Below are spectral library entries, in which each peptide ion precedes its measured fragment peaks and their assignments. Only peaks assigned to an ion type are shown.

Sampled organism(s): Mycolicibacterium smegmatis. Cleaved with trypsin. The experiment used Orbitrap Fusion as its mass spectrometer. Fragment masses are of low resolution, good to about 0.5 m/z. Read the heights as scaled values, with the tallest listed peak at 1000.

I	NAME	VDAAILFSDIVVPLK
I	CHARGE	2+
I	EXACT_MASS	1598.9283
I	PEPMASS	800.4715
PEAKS
[120.22]=97 immonium F
[129.06]=78 y1-H2O
[147.13]=156 y1
[215.16]=256 b2
[258.08]=254 a3
[286.20]=420 b3
[329.15]=117 a4
[357.29]=1000 y3
[358.19]=152 y3 M+1
[442.36]=71 a5
[456.34]=229 y4
[470.26]=109 b5
[870.64]=109 y8
[871.54]=68 y8 M+1
[1017.73]=142 y9
[1018.65]=108 y9 M+1
[1130.75]=160 y10
[1131.78]=111 y10 M+1
//
Match probability: 99%

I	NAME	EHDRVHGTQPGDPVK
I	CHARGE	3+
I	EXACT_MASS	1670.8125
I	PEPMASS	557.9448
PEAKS
[129.19]=583 y1-H2O
[147.10]=568 y1
[246.23]=150 y2
[249.18]=179 b2-H2O or y5-H2O²⁺
[267.11]=174 b2
[270.12]=526 b4²⁺
[343.27]=1000 y3
[387.84]=179 b6²⁺
[416.28]=170 b7²⁺
[457.90]=313 b8-H2O²⁺
[521.81]=488 b9-H2O²⁺
[530.89]=684 b9²⁺
[612.37]=440 y6
[613.35]=217 y6 M+1
[619.33]=130 b5-H2O
[656.49]=782 b12-H2O²⁺
[665.57]=841 b12²⁺
[703.47]=249 y13²⁺
[756.44]=101 b6-H2O
[774.42]=260 b6
[775.32]=103 b6 M+1
[914.41]=87 b8-H2O
[1060.51]=177 b9
[1061.48]=86 b9 M+1
//
Match probability: 99%

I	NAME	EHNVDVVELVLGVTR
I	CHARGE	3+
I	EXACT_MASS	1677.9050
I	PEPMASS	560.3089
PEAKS
[175.18]=320 y1
[216.85]=116 y4²⁺
[239.10]=116 a2
[259.15]=184 y2-NH3
[375.19]=224 y3
[381.12]=112 b3
[397.36]=254 b7²⁺
[432.28]=1000 y4
[433.32]=174 y4 M+1
[545.33]=827 y5
[577.28]=147 b5-H2O
[644.49]=201 y6
[694.32]=422 b6
[695.25]=132 b6 M+1
[793.37]=152 b7
[886.51]=142 y8
[904.46]=182 b8-H2O
[922.33]=349 b8
[923.42]=146 b8 M+1
[1035.53]=222 b9
//
Match probability: 99%

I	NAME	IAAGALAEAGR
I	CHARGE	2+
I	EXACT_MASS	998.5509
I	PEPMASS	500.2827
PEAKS
[157.13]=619 a2
[175.13]=218 y1
[185.12]=735 b2
[232.17]=69 y2
[285.23]=104 a4 or y3-H2O
[303.22]=265 y3
[313.26]=223 b4
[384.18]=170 b5
[414.19]=49 y4-H2O
[432.30]=244 y4
[503.31]=614 y5
[504.40]=77 y5 M+1
[616.38]=475 y6
[617.28]=123 y6 M+1
[687.36]=246 y7
[744.43]=662 y8
[745.34]=112 y8 M+1
[815.52]=1000 y9
[816.49]=254 y9 M+1
[886.55]=631 y10
[887.47]=153 y10 M+1
//
Match probability: 99%

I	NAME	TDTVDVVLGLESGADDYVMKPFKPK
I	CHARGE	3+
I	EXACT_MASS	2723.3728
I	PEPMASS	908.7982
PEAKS
[129.11]=706 y1-H2O
[136.11]=435 immonium Y
[147.15]=227 y1
[189.04]=240 a2
[199.17]=291 b2-H2O
[217.07]=1000 b2
[226.16]=354 y2-H2O
[244.16]=958 y2
[300.13]=677 b3-H2O
[318.19]=782 b3
[372.20]=294 y3
[501.27]=229 y4-H2O
[532.22]=367 b5
[613.31]=393 b6-H2O
[616.43]=959 y5
[617.46]=244 y5 M+1
[631.32]=230 b6
[744.43]=278 y6
[792.21]=354 y14²⁺
[875.49]=224 y7
[912.96]=238 y16²⁺
[941.70]=871 y17²⁺
[998.25]=653 y18²⁺
[1047.81]=564 y19²⁺
[1137.66]=216 y9
[1252.69]=218 y10
//
Match probability: 99%